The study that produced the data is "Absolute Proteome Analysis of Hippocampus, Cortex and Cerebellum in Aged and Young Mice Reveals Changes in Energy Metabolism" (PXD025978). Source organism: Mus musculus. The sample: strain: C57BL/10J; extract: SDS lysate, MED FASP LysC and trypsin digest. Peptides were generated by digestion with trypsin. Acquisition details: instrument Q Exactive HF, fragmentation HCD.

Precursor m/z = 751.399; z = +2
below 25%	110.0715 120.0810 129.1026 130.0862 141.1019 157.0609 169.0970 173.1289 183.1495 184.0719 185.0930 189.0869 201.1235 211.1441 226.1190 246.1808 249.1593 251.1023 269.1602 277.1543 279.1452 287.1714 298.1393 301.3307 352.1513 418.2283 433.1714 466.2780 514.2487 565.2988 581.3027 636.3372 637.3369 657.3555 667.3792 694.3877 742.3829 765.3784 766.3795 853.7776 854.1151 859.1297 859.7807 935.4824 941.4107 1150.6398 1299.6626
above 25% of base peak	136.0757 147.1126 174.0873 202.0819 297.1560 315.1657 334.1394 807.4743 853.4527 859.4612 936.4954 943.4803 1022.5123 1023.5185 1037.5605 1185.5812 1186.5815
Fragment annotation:
  136.0757 immonium Y
  1037.5605 y8
  334.1394 b3-H2O
  147.1126 y1
  807.4743 y6
  1150.6398 y9
  694.3877 y5
  352.1513 b3
  129.1026 y1-H2O
  466.2780 y3
  130.0862 y1-NH3
  657.3555 y10 2+
  581.3027 y4
  189.0869 b2
  742.3829 p-H2O 2+
Peptide: TSYLTELIDRYK
Probability: 0.99
Competing matches: none found
Modifications: none
Calculated mass: 1500.7824 Da
Backbone bonds with an ion: 8 of 11
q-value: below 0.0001
Protein match: Serine/threonine-protein kinase 24 (Stk24, Q99KH8)
Residues: 281-292
Taxon: Mus musculus
Precursor neutral mass: 1500.783 Da
Probable co-eluting peptide: NSIYSGLEAFGDVK, 2+, precursor 750.37. Ions: b2 202.0819, y2 246.1808, b3 315.1657, y4 418.2283, y5 565.2988, y6 636.3372, y7 765.3784, y9 935.4824, y10 1022.5123, y11 1185.5812